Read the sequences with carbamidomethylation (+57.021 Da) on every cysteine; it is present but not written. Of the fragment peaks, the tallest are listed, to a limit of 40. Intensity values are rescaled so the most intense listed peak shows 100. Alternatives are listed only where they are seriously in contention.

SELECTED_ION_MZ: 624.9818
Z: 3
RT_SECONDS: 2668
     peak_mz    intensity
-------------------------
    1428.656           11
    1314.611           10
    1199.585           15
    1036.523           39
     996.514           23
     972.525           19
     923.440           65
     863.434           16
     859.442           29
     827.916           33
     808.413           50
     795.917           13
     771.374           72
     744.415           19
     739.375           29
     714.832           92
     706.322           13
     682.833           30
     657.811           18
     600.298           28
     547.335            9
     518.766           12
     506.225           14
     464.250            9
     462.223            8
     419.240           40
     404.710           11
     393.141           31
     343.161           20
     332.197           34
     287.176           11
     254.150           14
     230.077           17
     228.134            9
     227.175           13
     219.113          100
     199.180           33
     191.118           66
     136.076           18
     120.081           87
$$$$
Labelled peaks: 120.081 F immonium, 136.076 Y immonium, 191.118 a2, 199.180 int(II-CO), 219.113 b2, 227.175 int(II), 228.134 int(IN), 230.077 int(ND), 332.197 b3, 343.161 int(IND), 393.141 int(NDY), 404.710 y7++, 419.240 y3, 462.223 y8++, 506.225 int(INDY), 518.766 y9++, 547.335 y4, 600.298 y10++, 657.811 y11++, 682.833 y12-CH4SO++, 706.322 y12-NH3++, 714.832 y12++, 739.375 y13-CH4SO++, 744.415 y7-CH4SO, 771.374 y13++, 795.917 y14-CH4SO++, 808.413 y7, 827.916 y14++, 859.442 y8-CH4SO, 863.434 y15++, 923.440 y8, 972.525 y9-CH4SO, 1036.523 y9, 1199.585 y10, 1314.611 y11, 1428.656 y12
Potential peptides: {"FAIINDYLDGGM[Oxidation]KPFR": 0.99}
Modifications: oxidation on M12; Molecular formula: C86H129N21O24S; Intensity explained: 95%; Neutral mass: 1871.924 Da; Order taken from the database: G10-M12, P14-R16

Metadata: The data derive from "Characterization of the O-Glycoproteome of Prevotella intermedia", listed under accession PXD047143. The specimen is from Prevotella intermedia ATCC 25611 = DSM 20706. The sample: strain: ATCC 25611. The digesting enzyme was trypsin. The mass spectrometer used for acquisition was Orbitrap Fusion Lumos.